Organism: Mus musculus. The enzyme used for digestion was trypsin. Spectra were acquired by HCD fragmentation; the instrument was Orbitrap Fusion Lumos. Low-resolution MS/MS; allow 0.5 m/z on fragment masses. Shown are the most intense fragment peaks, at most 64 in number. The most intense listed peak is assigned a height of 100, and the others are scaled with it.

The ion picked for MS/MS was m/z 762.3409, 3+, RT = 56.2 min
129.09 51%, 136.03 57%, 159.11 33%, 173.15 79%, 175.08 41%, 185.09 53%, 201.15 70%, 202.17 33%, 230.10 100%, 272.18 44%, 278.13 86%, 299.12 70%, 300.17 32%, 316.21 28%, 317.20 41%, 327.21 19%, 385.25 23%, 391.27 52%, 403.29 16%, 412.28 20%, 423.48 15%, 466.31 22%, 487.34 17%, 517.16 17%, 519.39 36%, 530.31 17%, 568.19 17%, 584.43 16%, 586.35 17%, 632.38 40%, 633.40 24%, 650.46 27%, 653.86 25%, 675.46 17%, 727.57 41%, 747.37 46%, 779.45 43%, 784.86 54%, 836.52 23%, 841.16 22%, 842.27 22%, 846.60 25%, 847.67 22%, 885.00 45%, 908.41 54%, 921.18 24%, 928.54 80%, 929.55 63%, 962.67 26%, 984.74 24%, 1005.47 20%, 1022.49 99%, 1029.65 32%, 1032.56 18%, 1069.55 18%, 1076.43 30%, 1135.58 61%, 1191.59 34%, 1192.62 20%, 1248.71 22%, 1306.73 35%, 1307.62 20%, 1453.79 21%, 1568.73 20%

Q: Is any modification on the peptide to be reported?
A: No, none to report.

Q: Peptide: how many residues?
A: Its length is 20 residues.

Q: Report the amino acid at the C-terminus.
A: K = lysine.

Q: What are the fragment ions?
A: 129.09 is y1-H2O, 230.10 is b2, 299.12 is b3-H2O, 317.20 is b3, 412.28 is b4-H2O, 517.16 is b5, 519.39 is y4, 586.35 is b6-H2O, 632.38 is y5, 653.86 is y11^2 or b12-H2O^2, 727.57 is y12^2, 747.37 is y6, 784.86 is y13^2, 846.60 is y7, 885.00 is y15^2, 928.54 is y16^2, 1005.47 is b18^2, 1076.43 is y9, 1191.59 is y10, 1192.62 is y10 M+1, 1306.73 is y11, 1307.62 is y11 M+1, 1453.79 is y12, 1568.73 is y13

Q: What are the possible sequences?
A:
1. NDSLSSLDFDDDDVDLSREK, 99%

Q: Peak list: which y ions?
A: y4, y5, y6, y7, y9, y10, y11, y12, y13, y15 and y16.

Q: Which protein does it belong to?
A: Adenomatous polyposis coli protein (Apc, Q61315), residues 1857 to 1876.

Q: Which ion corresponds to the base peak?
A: m/z 230.10: b2, the first 2 residues (ND), charge 1+.